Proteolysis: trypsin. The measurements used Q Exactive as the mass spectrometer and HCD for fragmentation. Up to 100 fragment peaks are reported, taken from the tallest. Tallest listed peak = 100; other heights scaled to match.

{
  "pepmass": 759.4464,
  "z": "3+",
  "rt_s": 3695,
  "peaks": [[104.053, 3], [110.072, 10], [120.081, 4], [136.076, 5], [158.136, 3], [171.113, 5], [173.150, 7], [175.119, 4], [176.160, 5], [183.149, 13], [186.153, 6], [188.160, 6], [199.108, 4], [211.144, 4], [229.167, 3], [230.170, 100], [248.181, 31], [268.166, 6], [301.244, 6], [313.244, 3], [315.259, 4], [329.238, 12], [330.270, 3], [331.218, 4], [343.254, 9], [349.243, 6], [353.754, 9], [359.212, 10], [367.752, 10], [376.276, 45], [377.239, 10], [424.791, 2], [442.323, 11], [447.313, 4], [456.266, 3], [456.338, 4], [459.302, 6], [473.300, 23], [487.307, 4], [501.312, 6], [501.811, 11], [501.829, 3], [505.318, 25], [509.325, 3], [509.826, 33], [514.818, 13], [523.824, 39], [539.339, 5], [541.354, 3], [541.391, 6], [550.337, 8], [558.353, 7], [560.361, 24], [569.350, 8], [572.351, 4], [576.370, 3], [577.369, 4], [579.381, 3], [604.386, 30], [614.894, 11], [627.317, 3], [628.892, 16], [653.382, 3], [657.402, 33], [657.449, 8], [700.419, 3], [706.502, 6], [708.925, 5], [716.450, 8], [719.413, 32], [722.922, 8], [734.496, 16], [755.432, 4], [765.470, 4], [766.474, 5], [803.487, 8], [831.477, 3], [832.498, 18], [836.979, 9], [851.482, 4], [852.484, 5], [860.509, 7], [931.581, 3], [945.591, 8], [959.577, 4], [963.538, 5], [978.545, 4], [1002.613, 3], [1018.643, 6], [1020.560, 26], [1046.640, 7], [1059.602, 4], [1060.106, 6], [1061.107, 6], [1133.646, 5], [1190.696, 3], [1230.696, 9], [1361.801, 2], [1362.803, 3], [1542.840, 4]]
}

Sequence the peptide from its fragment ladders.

A precursor at m/z 759.4464 with charge 3+ means a neutral mass of 2275.317 Da.

y-ion series, C-terminus onward, starting at 19.018 (water plus a proton):
y1 376.276: +357.258 = K(+229.16)
y2 505.318: +129.042 = E
y3 604.386: +99.068 = V
y4 719.413: +115.027 = D
y5 832.498: +113.085 = L/I
y6 963.538: +131.040 = M
y7 1020.560: +57.022 = G
y8 1133.646: +113.086 = L/I
y9 1230.696: +97.050 = P
y(n) 1542.840: +312.144 = an open gap
From the last y ion to the intact peptide (MH+): 733.48 = possibly F + K(+229.16), after taking off the terminal +229.16 (order not shown)

b series | from N-terminus | start H+ (1.007):
b1 377.239: +376.232 = F with the terminal +229.16
b2 734.496: +357.257 = K(+229.16)
b4 945.591: +211.095 = possibly N + P (order not shown)
b5 1046.640: +101.049 = T

That gives [+229.1629]-FK[+229.1629](211.095 Da)TPLGMLDVEK[+229.1629]; these steps do not settle the rest. Read L as L or I.

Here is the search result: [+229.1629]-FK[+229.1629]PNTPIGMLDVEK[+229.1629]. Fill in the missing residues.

The gap of 211.095 is PN, calculated 211.096.
Its calculated mass is 2275.322 Da, and the precursor gives 2275.317.

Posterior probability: 99%
Fragment ions:
immonium M	104.053
immonium F	120.081
internal IG	171.113
internal PI-CO	183.149
internal TP	199.108
internal PI	211.144
intact tag	230.170
internal PIG	268.166
a1	349.243
b2 2+	367.752
y1	376.276
b1	377.239
b4 2+	473.300
y2-H2O	487.307
y2	505.318
b5-H2O 2+	514.818
b5 2+	523.824
b6 2+	572.351
y3	604.386
internal PIGMLD	627.317
b7 2+	628.892
b8 2+	657.402
a2	706.502
y4	719.413
b9 2+	722.922
b2	734.496
y5	832.498
b11 2+	836.979
b4	945.591
y6	963.538
a5	1018.643
y7	1020.560
b5	1046.640
y8	1133.646
y9	1230.696
y12	1542.840